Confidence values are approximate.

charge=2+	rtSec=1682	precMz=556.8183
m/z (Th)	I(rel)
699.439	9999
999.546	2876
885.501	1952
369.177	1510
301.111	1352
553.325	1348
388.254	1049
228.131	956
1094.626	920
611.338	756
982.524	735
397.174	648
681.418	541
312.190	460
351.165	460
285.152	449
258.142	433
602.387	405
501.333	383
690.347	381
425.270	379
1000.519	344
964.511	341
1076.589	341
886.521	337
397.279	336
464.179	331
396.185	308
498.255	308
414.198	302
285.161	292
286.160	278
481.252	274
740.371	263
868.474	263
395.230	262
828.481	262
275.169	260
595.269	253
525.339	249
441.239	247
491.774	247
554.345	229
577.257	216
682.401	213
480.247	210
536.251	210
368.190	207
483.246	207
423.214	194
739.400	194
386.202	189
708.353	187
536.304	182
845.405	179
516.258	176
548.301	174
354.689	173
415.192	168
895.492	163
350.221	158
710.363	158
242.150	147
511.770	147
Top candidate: INGEPTLLQK, probability 0.99
Mods: none; Calculated monoisotopic mass: 1111.6237 Da; Precursor mass error: -1.5 ppm; Backbone bonds with an ion: 8 of 9; Protein: DNA-directed RNA polymerase subunit beta (rpoB, B8GZW7); Protein positions: 645-654; Taxon: Caulobacter vibrioides; Order not fixed by the main ion series: Q9-K10
Labelled peaks: 699.439 y6, 999.546 y9, 885.501 y8, 388.254 y3, 228.131 b2, 982.524 y9-NH3, 397.174 b4-NH3, 681.418 y6-H2O, 312.190 internal PTL, 285.152 b3, 258.142 y2-NH3, 602.387 y5, 501.333 y4, 396.185 b4-H2O, 414.198 b4, 868.474 y8-NH3, 828.481 y7, 275.169 y2, 595.269 b6-NH3, 682.401 y6-NH3, 386.202 a4, 708.353 b7-NH3, 548.301 p-NH3++, 350.221 y6++, 242.150 internal LQ

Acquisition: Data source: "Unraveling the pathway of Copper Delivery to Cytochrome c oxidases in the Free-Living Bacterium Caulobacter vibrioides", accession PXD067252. The sample was obtained from Caulobacter vibrioides NA1000. Sample conditions: strain: NA1000; material: whole cells. Protease for the digest: trypsin. Acquisition instrument: timsTOF Pro.